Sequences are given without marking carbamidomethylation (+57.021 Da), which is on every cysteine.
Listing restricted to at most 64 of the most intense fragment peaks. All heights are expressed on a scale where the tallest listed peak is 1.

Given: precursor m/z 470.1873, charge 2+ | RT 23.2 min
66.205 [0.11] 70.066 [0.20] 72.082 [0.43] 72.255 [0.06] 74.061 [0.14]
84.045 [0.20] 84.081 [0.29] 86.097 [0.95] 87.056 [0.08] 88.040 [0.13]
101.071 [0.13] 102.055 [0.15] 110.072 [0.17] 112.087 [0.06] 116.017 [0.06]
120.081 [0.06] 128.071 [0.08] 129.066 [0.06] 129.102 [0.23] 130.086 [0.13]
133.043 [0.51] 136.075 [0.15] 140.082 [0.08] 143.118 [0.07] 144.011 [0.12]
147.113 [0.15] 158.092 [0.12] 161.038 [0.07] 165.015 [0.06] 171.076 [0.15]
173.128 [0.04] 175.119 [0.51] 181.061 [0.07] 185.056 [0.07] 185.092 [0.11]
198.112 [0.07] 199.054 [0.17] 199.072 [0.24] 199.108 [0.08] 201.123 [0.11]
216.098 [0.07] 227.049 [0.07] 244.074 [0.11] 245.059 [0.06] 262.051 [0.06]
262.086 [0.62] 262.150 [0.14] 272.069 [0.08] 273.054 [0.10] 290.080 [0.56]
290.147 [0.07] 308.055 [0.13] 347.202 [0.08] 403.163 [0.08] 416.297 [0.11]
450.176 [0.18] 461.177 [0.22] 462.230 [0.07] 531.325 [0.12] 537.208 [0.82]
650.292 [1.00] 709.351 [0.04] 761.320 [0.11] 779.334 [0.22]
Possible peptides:
- CELSCDR: 99%
Modifications: only the fixed ones
Formula: C34H58N12O15S2
Calculated monoisotopic mass: 938.3586 Da
Bond coverage: 6 of 6
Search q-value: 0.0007
Source protein: Sushi repeat-containing protein SRPX2 (SRPX2, O60687)
Residues: 87-93
Measured neutral mass: 938.360 Da
Residues the ladder does not order: none
Peak assignments:
* 84.045 = imm. E-H2O
* 86.097 = imm. L/I
* 88.040 = imm. D
* 102.055 = imm. E
* 112.087 = imm. R-NH3
* 133.043 = a1
* 158.092 = y1-NH3
* 173.128 = int(LS-CO)
* 175.119 = y1
* 201.123 = int(LS)
* 262.086 = a2
* 272.069 = b2-H2O
* 290.080 = b2
* 290.147 = y2
* 403.163 = b3
* 450.176 = y3
* 461.177 = precursor-H2O(2+)
* 537.208 = y4
* 650.292 = y5
* 761.320 = y6-H2O
* 779.334 = y6

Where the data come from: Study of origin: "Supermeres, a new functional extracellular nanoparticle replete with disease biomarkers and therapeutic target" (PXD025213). The sample was obtained from Homo sapiens. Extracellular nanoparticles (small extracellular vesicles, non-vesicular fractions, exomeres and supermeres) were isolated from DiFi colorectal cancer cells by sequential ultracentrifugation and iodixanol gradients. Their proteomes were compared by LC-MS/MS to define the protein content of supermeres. The digesting enzyme was trypsin. How were the spectra acquired? On Q Exactive Plus, using HCD.